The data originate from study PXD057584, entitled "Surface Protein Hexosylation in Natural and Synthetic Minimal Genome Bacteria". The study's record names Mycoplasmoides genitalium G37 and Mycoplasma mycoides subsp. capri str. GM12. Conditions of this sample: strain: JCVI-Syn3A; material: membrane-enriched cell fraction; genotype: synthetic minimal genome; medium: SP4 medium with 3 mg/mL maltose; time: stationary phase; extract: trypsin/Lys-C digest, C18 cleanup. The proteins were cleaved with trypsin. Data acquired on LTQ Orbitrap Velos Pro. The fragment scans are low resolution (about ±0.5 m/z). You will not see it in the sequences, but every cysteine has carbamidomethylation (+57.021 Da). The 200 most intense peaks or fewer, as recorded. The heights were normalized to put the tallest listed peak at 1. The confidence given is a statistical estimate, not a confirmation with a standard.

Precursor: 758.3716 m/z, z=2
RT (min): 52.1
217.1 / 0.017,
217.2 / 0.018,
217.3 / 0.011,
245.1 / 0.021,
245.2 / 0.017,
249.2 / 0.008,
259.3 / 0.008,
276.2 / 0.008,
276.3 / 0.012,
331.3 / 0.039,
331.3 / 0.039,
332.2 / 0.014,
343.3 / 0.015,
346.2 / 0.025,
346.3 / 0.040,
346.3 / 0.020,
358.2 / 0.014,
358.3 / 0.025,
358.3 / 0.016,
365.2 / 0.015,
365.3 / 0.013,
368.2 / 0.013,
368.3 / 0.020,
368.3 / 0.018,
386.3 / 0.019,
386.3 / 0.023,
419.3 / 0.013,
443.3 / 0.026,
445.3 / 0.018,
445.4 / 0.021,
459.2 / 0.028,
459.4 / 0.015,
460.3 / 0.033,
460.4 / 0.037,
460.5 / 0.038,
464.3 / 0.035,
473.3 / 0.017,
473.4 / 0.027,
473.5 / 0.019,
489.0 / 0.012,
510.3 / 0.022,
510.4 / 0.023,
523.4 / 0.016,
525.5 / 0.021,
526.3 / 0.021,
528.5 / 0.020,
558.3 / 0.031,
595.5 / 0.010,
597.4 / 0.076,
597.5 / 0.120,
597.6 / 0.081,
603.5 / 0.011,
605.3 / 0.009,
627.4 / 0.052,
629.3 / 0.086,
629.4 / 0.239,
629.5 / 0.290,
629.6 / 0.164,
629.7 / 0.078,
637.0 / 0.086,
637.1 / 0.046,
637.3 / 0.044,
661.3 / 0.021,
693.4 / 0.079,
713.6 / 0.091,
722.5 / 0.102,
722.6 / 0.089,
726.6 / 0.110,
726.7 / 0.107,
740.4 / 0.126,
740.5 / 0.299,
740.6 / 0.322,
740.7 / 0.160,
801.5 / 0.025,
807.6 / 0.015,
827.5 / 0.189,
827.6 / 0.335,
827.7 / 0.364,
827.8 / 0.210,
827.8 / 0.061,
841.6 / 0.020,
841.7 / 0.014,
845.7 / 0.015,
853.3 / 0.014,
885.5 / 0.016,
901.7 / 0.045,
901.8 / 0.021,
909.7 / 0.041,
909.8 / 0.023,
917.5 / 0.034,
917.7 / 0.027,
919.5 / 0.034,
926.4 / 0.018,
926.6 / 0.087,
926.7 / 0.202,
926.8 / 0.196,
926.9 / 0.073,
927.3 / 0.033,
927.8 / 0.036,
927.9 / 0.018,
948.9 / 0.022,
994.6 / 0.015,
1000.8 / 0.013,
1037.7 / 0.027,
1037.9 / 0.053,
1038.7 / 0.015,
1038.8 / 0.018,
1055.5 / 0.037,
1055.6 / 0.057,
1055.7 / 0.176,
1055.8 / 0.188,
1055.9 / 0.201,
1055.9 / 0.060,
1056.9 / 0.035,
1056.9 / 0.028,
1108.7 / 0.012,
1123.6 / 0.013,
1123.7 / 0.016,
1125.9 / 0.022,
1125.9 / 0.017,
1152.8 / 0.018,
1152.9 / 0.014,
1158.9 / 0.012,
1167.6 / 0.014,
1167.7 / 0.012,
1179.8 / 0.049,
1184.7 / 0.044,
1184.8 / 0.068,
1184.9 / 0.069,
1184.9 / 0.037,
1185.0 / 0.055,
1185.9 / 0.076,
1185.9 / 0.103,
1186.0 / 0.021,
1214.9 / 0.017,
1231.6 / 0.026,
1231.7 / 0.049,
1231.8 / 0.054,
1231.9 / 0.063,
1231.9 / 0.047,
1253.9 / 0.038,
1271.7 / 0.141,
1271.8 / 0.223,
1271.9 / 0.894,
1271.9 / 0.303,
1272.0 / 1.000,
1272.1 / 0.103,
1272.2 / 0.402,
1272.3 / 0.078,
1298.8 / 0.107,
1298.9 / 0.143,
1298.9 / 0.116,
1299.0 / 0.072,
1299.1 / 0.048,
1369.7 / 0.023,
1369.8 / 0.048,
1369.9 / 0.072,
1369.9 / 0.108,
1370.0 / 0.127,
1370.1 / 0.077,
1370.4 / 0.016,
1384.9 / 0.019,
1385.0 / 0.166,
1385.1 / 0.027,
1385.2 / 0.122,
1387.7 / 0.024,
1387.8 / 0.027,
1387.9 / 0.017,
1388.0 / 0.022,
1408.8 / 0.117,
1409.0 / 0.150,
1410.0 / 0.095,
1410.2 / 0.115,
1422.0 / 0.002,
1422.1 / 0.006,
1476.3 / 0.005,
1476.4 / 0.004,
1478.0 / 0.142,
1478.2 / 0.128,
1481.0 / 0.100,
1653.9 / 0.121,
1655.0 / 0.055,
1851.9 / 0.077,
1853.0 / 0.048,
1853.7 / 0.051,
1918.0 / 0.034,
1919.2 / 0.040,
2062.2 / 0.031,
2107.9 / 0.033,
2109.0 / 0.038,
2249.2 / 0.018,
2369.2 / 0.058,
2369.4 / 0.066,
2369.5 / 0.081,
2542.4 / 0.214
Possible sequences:
- MISEEVTEHEIAK: strong
Modifications: none; Chemical formula: C64H106N16O24S; Theoretical neutral mass: 1514.7287 Da; Explained intensity: 21%; Cleavages seen: 12 of 12; From protein: IstB-like ATP binding family protein (TS59_0675, A0AAE2JTN0); Location: 378-390; Neutral mass: 1514.729 Da
Matched peaks: 331.3 [y3], 443.3 [b4-H2O], 460.5 [y4], 528.5 [y9 2+], 597.5 [y5], 726.6 [y6], 827.7 [y7], 901.7 [b8-H2O], 909.7 [y8-NH3], 919.5 [b8], 926.7 [y8], 1037.9 [y9-H2O], 1055.9 [y9], 1184.9 [y10], 1185.9 [b10], 1253.9 [y11-H2O], 1272.0 [y11], 1298.9 [b11], 1370.0 [b12], 1385.0 [y12]